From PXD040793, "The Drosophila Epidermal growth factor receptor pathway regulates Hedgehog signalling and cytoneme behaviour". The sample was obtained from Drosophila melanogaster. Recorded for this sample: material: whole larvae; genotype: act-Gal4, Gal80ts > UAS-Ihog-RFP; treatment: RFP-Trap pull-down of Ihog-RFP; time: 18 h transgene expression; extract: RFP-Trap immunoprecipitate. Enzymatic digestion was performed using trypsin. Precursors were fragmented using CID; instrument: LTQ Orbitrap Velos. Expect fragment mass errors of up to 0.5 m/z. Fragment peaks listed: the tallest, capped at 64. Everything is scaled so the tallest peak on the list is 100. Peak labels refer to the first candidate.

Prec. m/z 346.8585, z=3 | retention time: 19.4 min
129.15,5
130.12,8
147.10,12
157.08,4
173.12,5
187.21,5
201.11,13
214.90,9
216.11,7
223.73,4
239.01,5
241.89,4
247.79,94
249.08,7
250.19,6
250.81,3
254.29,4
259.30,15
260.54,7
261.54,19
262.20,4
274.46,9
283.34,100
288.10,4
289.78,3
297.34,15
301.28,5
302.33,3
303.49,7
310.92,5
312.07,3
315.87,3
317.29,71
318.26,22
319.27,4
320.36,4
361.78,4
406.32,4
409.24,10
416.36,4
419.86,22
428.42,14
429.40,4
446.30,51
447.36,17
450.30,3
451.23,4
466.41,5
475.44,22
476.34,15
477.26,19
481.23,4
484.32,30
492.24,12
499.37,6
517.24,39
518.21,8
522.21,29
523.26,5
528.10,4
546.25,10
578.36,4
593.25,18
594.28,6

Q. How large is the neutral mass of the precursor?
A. 1037.554 Da, the result of (m/z minus 1.00728) times 3.

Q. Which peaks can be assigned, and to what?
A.
mz,ion
147.10,y1
317.29,y3
446.30,y4
517.24,y5
259.30,y5²⁺
419.86,y8²⁺
484.32,y9²⁺
201.11,b2
409.24,b4
522.21,b5
261.54,b5²⁺
593.25,b6
297.34,b6²⁺
130.12,y1-NH3
475.44,y9-H2O²⁺
173.12,a2
447.36,y4 M+1
518.21,y5 M+1
523.26,b5 M+1
594.28,b6 M+1

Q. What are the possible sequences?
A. AEHALAEGLK
Confidence in the match: 0.99

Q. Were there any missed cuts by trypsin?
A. Missed cleavages: none.